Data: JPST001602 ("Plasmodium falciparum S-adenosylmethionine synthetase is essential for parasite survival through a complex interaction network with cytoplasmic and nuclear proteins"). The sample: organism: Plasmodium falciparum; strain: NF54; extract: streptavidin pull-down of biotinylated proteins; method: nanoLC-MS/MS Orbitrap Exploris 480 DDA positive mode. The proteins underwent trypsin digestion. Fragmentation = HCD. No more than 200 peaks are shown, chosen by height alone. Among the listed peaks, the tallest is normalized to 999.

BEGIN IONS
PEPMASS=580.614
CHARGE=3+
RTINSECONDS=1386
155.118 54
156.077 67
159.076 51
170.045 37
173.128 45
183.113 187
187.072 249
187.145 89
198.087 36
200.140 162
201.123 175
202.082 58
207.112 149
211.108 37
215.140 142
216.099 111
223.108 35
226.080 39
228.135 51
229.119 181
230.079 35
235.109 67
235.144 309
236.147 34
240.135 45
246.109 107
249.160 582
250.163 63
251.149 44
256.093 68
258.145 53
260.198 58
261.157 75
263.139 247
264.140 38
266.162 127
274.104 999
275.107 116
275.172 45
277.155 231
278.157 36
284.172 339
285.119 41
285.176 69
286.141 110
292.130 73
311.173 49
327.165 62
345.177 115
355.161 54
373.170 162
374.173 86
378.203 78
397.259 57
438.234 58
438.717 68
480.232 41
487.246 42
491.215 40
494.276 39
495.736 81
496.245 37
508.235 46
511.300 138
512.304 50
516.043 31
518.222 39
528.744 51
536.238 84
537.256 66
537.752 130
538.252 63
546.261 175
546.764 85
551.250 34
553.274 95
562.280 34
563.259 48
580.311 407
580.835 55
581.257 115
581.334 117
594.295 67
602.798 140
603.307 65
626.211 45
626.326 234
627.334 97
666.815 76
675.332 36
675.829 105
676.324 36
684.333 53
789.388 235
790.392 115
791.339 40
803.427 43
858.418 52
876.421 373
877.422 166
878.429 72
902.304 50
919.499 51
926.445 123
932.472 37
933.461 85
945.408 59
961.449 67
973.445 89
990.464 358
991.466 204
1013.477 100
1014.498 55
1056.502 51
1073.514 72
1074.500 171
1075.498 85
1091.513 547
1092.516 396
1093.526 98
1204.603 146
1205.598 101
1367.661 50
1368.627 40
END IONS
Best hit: SGEVYLTNSYDNIHK, probability 99%
Molecular formula: C76H114N20O27
Share of listed intensity explained: 72%
Bond coverage: 11 of 14
Residues the ladder does not order: S1-E3, H14-K15
Ions assigned: 159.076 internal GE-CO; 187.072 internal GE; 187.145 internal LT-CO; 198.087 internal TN-H2O; 200.140 internal NI-CO; 201.123 internal EV-CO; 202.082 internal NS; 211.108 internal EV-H2O; 215.140 internal LT; 216.099 internal TN; 228.135 internal NI; 229.119 internal EV; 230.079 internal DN; 235.144 internal VY-CO; 236.147 internal VY-CO 13C; 246.109 a3; 249.160 internal YL-CO; 250.163 internal YL-CO 13C; 251.149 internal IH; 256.093 b3-H2O; 263.139 internal VY; 264.140 internal VY 13C; 266.162 y2-H2O; 274.104 b3; 275.107 b3 13C; 277.155 internal YL; 278.157 internal YL 13C; 284.172 y2; 285.176 y2 13C; 286.141 internal GEV; 345.177 a4; 355.161 b4-H2O; 373.170 b4; 374.173 b4 13C; 378.203 internal YLT; 397.259 y3; 438.717 y7²⁺; 494.276 y4-NH3; 495.736 y8²⁺; 511.300 y4; 512.304 y4 13C; 518.222 b5-H2O; 536.238 b5; 537.256 y9-H2O²⁺; 537.752 y9-NH3²⁺; 538.252 y9-NH3²⁺ 13C; 546.261 y9²⁺; 546.764 y9²⁺ 13C; 594.295 y10-NH3²⁺; 602.798 y10²⁺; 626.326 y5; 627.334 y5 13C; 675.332 y11-H2O²⁺; 684.333 y11²⁺; 789.388 y6; 790.392 y6 13C; 858.418 y7-H2O; 876.421 y7; 877.422 y7 13C; 878.429 y7 13C2; 973.445 y8-NH3; 990.464 y8; 991.466 y8 13C; 1091.513 y9; 1092.516 y9 13C; 1093.526 y9 13C2; 1204.603 y10; 1205.598 y10 13C; 1367.661 y11